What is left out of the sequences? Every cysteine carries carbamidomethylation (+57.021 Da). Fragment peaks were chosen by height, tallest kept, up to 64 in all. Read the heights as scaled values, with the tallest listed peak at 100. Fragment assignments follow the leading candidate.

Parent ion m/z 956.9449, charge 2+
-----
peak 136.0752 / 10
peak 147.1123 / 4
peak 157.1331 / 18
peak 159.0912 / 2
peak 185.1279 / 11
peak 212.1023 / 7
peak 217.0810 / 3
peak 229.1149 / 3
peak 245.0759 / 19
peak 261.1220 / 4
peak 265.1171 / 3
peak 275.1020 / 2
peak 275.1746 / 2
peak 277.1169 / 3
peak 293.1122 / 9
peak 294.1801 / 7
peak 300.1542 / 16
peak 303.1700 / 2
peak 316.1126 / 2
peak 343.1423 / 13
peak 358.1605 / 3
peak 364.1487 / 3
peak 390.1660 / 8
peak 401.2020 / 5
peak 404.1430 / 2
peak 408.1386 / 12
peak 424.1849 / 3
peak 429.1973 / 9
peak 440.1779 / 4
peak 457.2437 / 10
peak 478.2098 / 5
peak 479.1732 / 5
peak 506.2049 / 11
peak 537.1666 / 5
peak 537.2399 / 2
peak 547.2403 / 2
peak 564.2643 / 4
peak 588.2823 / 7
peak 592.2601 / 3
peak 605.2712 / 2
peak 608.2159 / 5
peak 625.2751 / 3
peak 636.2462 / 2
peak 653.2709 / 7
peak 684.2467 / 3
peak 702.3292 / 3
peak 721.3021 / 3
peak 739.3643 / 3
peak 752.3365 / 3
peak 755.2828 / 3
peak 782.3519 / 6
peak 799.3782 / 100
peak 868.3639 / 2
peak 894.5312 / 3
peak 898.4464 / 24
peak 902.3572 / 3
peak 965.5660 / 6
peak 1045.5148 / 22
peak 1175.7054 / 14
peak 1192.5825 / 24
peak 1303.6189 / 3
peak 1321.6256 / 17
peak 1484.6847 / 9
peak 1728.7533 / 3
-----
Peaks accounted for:
147.1123,y1+
294.1801,y2+
457.2437,y3+
588.2823,y4+
702.3292,y5+
799.3782,y6+
898.4464,y7+
1045.5148,y8+
1192.5825,y9+
1321.6256,y10+
1484.6847,y11+
1728.7533,y13+
185.1279,b2+
300.1542,b3+
429.1973,b4+
592.2601,b5+
721.3021,b6+
868.3639,b7+
782.3519,y6-NH3+
1303.6189,y10-H2O+
157.1331,a2+
401.2020,a4+
564.2643,a5+
212.1023,int. PN
217.0810,int. DE-CO
245.0759,int. DE
265.1171,int. EY-CO
275.1020,int. EY-H2O
277.1169,int. EF
293.1122,int. EY
343.1423,int. PNM
358.1605,int. IDE
408.1386,int. DEY
424.1849,int. EFF
440.1779,int. YEF
506.2049,int. PNMY
653.2709,int. PNMYF
136.0752,Imm-Y
Candidates, best first:
  AIDEYEFFVPNMYFK | high, 99%
Calculated monoisotopic mass: 1911.8753 Da
Intensity explained: 81%
Protein match: Larval serum protein 1 beta chain (Lsp1beta, P11996)
Protein's organism: Drosophila melanogaster
Measured neutral mass: 1911.875 Da
Stretches of unproven order: A1-I2
Apparently also in the isolation window: KLEEPIALAPIPYEFIA, 2+, precursor 957.53. Ions: y6+ 739.3643, b8+ 894.5312, b9+ 965.5660, b11+ 1175.7054

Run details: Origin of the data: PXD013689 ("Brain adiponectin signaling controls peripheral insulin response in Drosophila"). Biological source: Drosophila melanogaster. Conditions of this sample: material: whole larvae lysate; extract: anti-Myc immunoprecipitation. Protease used: trypsin. The peptides were measured on Q Exactive.